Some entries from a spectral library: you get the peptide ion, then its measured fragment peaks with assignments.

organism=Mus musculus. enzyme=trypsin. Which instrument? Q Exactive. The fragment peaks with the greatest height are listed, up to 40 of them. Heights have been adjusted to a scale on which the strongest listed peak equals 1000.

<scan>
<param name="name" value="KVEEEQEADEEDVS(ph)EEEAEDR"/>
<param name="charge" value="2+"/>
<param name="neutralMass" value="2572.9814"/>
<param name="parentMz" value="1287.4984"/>
<MZ>129.102 136.062 175.119 195.113 213.123 241.082 258.109 259.093 290.146 339.203 357.214 388.135 419.189 468.246 490.226 597.288 615.301 619.268 743.357 748.310 844.400 872.397 877.350 943.445 946.375 1045.443 1058.464 1160.466 1230.005 1238.514 1289.525 1316.544 1400.536 1418.557 1431.574 1533.586 1604.619 1715.654 1733.662 1844.692</MZ>
<h>224 126 844 186 158 168 172 126 399 132 181 122 131 167 484 136 204 402 183 344 119 305 278 217 495 1000 459 377 147 789 274 119 142 506 329 536 477 119 278 160</h>
<annotation>"" "" "y1" "" "" "int. EE-H2O" "int. EQ" "int. EE" "y2" "b3-H2O" "b3" "int. EEE" "y3" "b4-H2O" "y4" "b5-H2O" "b5" "y5" "b6" "y6" "a7" "b7" "y7" "b8" "y8-H3PO4" "y9-H3PO4" "b9" "y10-H3PO4" "" "precursor-H3PO4++" "y11-H3PO4" "b11" "" "y12-H3PO4" "b12" "y13-H3PO4" "y14-H3PO4" "" "y15-H3PO4" ""</annotation>
</scan>
Probability correct: 99%

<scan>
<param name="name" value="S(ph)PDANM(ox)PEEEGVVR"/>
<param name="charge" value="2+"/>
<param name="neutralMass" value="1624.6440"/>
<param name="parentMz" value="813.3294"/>
<MZ>129.102 136.062 139.087 152.057 167.082 175.119 186.088 186.222 210.025 213.087 236.103 264.098 265.058 274.188 282.108 312.048 330.059 333.122 353.146 362.075 380.087 430.277 450.163 451.121 467.190 550.222 559.321 597.202 614.218 688.359 716.092 732.334 817.409 914.458 997.502 1061.502 1111.535 1175.538 1182.576 1246.576</MZ>
<h>38 306 52 329 50 188 39 24 41 24 37 126 110 87 566 168 45 34 108 28 47 134 88 37 95 37 124 38 49 51 24 24 37 1000 95 104 129 41 154 98</h>
<annotation>"" "" "" "" "b2-H3PO4" "y1" "int. AN" "" "" "int. PD" "" "" "b2" "y2" "b3-H3PO4" "" "" "int. ANM(ox)" "b4-H3PO4" "b3-H2O" "b3" "y4" "" "b4" "b5-H3PO4" "" "y5" "" "b6-H3PO4" "y6" "" "" "y7" "y8" "y9-CH4SO" "y9" "y10-CH4SO" "y10" "y11-CH4SO" "y11"</annotation>
</scan>
Probability correct: 99%

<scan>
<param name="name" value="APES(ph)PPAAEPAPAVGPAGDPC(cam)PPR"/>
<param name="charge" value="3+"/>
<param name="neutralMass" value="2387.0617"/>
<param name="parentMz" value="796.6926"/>
<MZ>127.087 129.102 136.062 141.102 152.057 155.081 167.082 169.097 175.119 226.118 230.114 266.150 268.165 312.049 325.187 330.062 337.186 341.144 341.181 352.198 369.225 398.167 466.227 483.727 535.249 626.308 632.304 634.319 703.338 798.356 832.384 869.382 930.360 966.451 1000.470 1023.466 1098.442 1122.523 1123.549 1299.625</MZ>
<h>29 119 297 238 98 39 33 531 84 88 31 30 77 93 110 43 45 93 49 45 133 104 80 49 32 1000 112 39 138 133 232 83 147 270 123 302 108 34 32 29</h>
<annotation>"int. GP-CO" "" "" "a2" "" "int. GP" "" "b2" "y1" "int. GPA" "" "int. PPA" "int. PAV" "" "int. PAVG" "" "int. PPAA" "int. PAGD" "" "y3-NH3" "y3" "" "int. PPAAE" "y9++" "" "y5" "b7-H3PO4" "" "b8-H3PO4" "y7" "b9-H3PO4" "" "b9" "y9" "b11-H3PO4" "y10" "b11" "" "" ""</annotation>
</scan>
Probability correct: 99%